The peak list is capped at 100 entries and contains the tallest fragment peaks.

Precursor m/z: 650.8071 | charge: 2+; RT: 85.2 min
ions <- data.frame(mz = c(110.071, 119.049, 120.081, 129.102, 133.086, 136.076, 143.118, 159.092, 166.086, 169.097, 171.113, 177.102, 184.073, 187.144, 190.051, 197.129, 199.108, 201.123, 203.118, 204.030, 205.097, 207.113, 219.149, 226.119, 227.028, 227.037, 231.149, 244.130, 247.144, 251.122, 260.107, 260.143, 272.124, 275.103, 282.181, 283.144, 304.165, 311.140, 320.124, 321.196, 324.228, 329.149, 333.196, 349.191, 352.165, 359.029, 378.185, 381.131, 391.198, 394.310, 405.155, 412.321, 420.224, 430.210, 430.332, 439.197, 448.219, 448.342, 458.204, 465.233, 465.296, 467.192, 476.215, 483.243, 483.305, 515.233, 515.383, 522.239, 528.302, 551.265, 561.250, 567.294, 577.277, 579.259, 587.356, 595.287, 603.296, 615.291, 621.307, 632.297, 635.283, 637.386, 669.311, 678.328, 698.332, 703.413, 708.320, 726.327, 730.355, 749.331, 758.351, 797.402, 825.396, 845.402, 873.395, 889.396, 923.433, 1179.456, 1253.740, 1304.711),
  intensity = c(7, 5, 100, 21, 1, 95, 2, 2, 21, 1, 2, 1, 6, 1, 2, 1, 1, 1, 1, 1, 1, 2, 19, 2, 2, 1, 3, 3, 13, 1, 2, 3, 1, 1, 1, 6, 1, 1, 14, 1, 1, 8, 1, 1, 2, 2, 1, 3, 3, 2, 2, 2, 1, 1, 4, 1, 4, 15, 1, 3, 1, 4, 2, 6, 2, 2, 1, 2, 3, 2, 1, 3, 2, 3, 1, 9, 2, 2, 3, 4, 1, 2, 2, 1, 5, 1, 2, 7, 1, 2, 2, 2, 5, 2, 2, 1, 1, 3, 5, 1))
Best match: VFMKDGFFYF (secure)
Modifications: none
Formula: C67H85N11O14S
Calculated monoisotopic mass: 1299.5998 Da
Error: -0.1 ppm
Share of listed intensity explained: 61%
Bonds covered: 7 of 9
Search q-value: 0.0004
Protein match: Interstitial collagenase (MMP1, P03956)
Order taken from the database: V1-F2, K4-D5
Ion assignments:
mz,ion
120.08,immonium F
136.08,immonium Y
166.09,y1
177.10,internal GF-CO
205.10,internal GF
219.15,a2
244.13,internal KD
247.14,b2
260.14,internal MK
311.14,y2-H2O
320.12,internal DGF
329.15,y2
352.17,internal GFF
378.19,b3
448.22,internal KDGF
458.20,y3-H2O
467.19,internal DGFF
476.22,y3
515.23,internal GFFY
522.24,internal FMKD
603.30,b5-H2O
621.31,b5
678.33,b6
797.40,a7
825.40,b7
923.43,y7

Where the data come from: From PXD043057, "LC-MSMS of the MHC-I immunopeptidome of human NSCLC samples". The sample was prepared from Homo sapiens. Sample conditions: material: lung tumor tissue; clinical group: non-small cell lung carcinoma; extract: MHC class I immunoprecipitation (W6/32), eluted peptides. These are peptides measured without any protease digest. The experiment used orbitrap as its mass spectrometer.